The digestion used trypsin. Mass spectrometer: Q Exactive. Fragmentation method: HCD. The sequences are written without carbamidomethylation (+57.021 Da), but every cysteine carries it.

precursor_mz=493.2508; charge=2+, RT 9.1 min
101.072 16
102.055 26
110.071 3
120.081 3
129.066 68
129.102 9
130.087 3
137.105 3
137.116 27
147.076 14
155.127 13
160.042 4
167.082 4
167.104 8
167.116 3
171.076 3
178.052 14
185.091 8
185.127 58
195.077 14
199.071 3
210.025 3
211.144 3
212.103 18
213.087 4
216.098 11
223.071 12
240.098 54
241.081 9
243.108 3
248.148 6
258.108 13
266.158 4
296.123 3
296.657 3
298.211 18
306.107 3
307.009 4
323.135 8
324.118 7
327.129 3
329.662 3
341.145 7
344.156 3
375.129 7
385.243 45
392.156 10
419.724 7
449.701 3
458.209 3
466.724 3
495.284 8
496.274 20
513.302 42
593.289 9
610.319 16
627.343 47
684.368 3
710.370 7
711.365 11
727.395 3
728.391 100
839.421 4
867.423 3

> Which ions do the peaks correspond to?
* 185.127 = y1 +R[Label:13C(6)15N(4)]
* 298.211 = y2 +L
* 385.243 = y3 +S
* 513.302 = y4 +Q
* 627.343 = y5 +N
* 728.391 = y6 +T
* 258.108 = b2 +EQ
* 167.116 = y1-18
* 496.274 = y4-17
* 248.148 = y4-18^2
* 610.319 = y5-17
* 711.365 = y6-17
* 839.421 = y7-17
* 419.724 = y7-18^2
* 240.098 = b2-18
* 241.081 = b2-17
* 341.145 = b3-18
* 102.055 = a1
* 216.098 = int. TN
* 243.108 = int. NQ
* 344.156 = int. QTN
* 101.072 = imm(Q)

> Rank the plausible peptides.
EQTNQSLR[Label:13C(6)15N(4)] (prob. 99%)

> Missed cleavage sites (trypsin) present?
It has none.

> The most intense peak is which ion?
It is y6 at m/z 728.391: the last 6 residues (TNQSLR), charge 1+.

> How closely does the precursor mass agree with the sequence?
Expected m/z 493.2505; deviation +0.7 ppm.

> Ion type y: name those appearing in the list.
y1, y2, y3, y4, y5 and y6.